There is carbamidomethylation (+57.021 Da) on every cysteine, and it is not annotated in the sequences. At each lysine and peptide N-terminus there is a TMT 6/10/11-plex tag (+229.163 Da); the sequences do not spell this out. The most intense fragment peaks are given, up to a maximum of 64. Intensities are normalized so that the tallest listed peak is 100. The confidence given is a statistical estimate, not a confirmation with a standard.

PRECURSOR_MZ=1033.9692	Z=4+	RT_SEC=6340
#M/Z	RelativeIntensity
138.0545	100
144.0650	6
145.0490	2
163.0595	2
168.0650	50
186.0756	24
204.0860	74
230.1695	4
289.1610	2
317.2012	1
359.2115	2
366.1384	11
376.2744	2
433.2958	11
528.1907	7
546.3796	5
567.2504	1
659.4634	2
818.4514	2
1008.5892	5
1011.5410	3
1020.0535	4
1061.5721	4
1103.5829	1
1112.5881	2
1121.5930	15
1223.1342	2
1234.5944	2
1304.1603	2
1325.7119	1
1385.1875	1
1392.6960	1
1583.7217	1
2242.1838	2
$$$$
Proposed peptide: EAGNITTDGYEILGK plus an N-glycan near 2093 Da; its composition is open, taking the precursor as the M+1 isotope peak
Confidence: probable
Lower-ranked matches: none
Fragment ions: y1 376.27, y2 433.30, y3 546.38, y4 659.46, y7 1008.59, y10 1325.71, b1 359.21, HexNAc fragment oxonium 138.05, HexNAc fragment oxonium 144.07, HexNAc-2H2O oxonium 168.07, HexNAc-H2O oxonium 186.08, HexNAc oxonium 204.09, HexHexNAc oxonium 366.14, Hex2HexNAc oxonium 528.19, Y0 2+ 1020.05, Y1 2+ 1121.59, Y2 2+ 1223.13, Y3 2+ 1304.16, Y4 2+ 1385.19, Y1 2242.18, tag ion 230.17

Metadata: Sample from Mus musculus. Sample conditions: material: primary lung fibroblasts; tmt channels: control, hypoosmotic, hyperosmotic, low temperature, high temperature (duplicates) mixed in one run. Digestion of the proteins employed trypsin. Peptides were fragmented with HCD and the spectra were recorded on Q Exactive.